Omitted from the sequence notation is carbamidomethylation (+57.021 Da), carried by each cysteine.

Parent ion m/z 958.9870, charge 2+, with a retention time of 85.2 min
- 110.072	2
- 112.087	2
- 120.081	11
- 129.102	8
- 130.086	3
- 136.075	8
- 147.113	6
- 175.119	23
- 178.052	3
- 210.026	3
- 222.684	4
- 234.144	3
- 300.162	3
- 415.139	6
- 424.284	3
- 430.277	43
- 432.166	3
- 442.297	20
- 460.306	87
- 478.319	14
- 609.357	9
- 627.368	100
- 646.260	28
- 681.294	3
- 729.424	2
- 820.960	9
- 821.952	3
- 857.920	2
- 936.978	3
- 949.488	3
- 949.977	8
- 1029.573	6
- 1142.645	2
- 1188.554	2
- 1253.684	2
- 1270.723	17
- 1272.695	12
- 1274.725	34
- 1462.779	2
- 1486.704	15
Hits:
#1 CDRVDQLTAQLADLAAR isolated at M+1 (0.90)
Modifications: only the fixed ones; Formula: C78H134N26O28S; Calculated monoisotopic mass: 1914.9582 Da; Share of listed intensity explained: 34%; Bond coverage: 8 of 16; Protein: Vinculin (VCL, P18206); Organism: Homo sapiens; Observed mass: 1915.959 Da (M+1 peak); Residues whose order the peaks leave open: C1-D2, V4-D5, T8-Q10, L11-D13, L14-A16
Fragment matches: 112.087 (immonium R-NH3); 175.119 (y1); 300.162 (y3-NH3); 415.139 (b3-NH3); 430.277 (y4); 432.166 (b3); 646.260 (b5); 729.424 (y7); 820.960 (y15++); 949.488 (prec-H2O++); 949.977 (prec-NH3++); 1029.573 (y10); 1142.645 (y11); 1253.684 (y12-NH3); 1270.723 (y12); 1486.704 (b13)

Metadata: The sample was prepared from Homo sapiens. Conditions of this sample: material: colon tissue; method: LC-MS/MS, Q Exactive HF. The proteins underwent trypsin digestion. For these spectra the fragmentation method was HCD.